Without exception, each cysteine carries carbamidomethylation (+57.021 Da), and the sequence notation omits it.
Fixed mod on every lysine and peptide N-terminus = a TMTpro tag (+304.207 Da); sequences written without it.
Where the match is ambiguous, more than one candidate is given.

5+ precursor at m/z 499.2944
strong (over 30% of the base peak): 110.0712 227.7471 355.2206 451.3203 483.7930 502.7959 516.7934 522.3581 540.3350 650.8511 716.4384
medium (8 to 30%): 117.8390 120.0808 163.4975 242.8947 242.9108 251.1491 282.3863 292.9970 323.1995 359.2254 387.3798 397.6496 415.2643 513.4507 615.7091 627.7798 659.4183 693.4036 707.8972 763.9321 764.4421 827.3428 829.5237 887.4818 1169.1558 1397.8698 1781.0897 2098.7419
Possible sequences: {"TRFPPEPNGILHIGHAK": "almost certain, 99%"}
Modifications: only the fixed ones; Calculated mass: 2491.4309 Da; Precursor mass error: +1.9 ppm; Matched intensity: 63%; Organism: Homo sapiens; Order taken from the database: T1-F3, P4-E6, P7-G9
Interpreted peaks:
- imm H, 110.0712
- imm F, 120.0808
- int. LH, 251.1491
- b3²⁺, 355.2206
- y5²⁺, 415.2643
- y1, 451.3203
- y6²⁺, 483.7930
- b6²⁺, 516.7934
- y2, 522.3581
- y7²⁺, 540.3350
- b9²⁺, 650.8511
- y3, 659.4183
- y4, 716.4384
- b11²⁺, 763.9321
- y5, 829.5237

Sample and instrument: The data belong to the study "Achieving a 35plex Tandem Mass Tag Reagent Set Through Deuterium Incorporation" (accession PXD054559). The sample comes from Homo sapiens. Experimental condition: material: cells. Protease: trypsin. The spectra were recorded with HCD fragmentation.